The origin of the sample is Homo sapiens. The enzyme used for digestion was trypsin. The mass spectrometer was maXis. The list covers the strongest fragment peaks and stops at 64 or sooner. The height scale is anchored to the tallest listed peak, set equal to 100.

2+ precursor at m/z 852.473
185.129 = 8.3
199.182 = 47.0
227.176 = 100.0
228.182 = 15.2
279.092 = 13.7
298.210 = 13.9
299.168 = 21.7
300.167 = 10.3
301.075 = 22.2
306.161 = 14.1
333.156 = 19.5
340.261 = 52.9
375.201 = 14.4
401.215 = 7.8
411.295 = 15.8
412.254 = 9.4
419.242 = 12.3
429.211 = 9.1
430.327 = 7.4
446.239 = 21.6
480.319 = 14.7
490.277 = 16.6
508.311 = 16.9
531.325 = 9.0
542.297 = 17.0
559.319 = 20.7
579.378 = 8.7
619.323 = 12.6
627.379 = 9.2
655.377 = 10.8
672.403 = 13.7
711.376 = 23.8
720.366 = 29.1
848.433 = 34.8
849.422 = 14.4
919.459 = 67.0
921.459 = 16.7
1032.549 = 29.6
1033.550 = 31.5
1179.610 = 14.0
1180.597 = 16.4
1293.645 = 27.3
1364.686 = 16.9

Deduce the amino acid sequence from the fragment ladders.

The precursor at m/z 852.473, charge 2+, has a neutral mass of 1702.931 Da.

Stepping through the y ions from the C-terminus, beginning from water plus a proton (19.018):
y2 306.161: +287.143 = a gap that fits M + R, or T + W (order open)
y3 419.242: +113.081 = L/I
y4 490.277: +71.035 = A
y5 619.323: +129.046 = E
y6 720.366: +101.043 = T
y7 848.433: +128.067 = Q
y8 919.459: +71.026 = A
y9 1032.549: +113.090 = L/I
y10 1179.610: +147.061 = F
y11 1293.645: +114.035 = N
y12 1364.686: +71.041 = A
Remaining mass between the last y ion and MH+: 339.25 = a stretch that the mass alone does not identify

b ions in order from the N-terminus, measured from a proton (1.007):
b2 227.176: +226.169 = tentatively L/I + L/I
b3 340.261: +113.085 = L/I
b4 411.295: +71.034 = A
b6 672.403: +261.108 = a gap that fits F + N (order open)

Reading, N- to C-terminus: {226.169}LANFLAQTEAL{287.143} (unresolved stretches are given as masses). L is written for L/I.

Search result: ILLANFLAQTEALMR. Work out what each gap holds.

IL accounts for the 226.169 gap (calc. 226.168).
MR accounts for the 287.143 gap (calc. 287.142).
Whole peptide: calculated 1702.944 Da, measured 1702.931.

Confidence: very strong, 99%
Fragment annotation: 306.161 [y2], 419.242 [y3], 490.277 [y4], 619.323 [y5], 720.366 [y6], 848.433 [y7], 919.459 [y8], 1032.549 [y9], 1179.610 [y10], 1293.645 [y11], 1364.686 [y12], 227.176 [b2], 340.261 [b3], 411.295 [b4], 672.403 [b6], 508.311 [b5-NH3], 655.377 [b6-NH3], 199.182 [a2], 185.129 [internal LA], 298.210 [internal LLA], 299.168 [internal LAN], 333.156 [internal ANF], 375.201 [internal NFL], 412.254 [internal LLAN], 446.239 [internal LANF], 1033.550 [y9 iso1]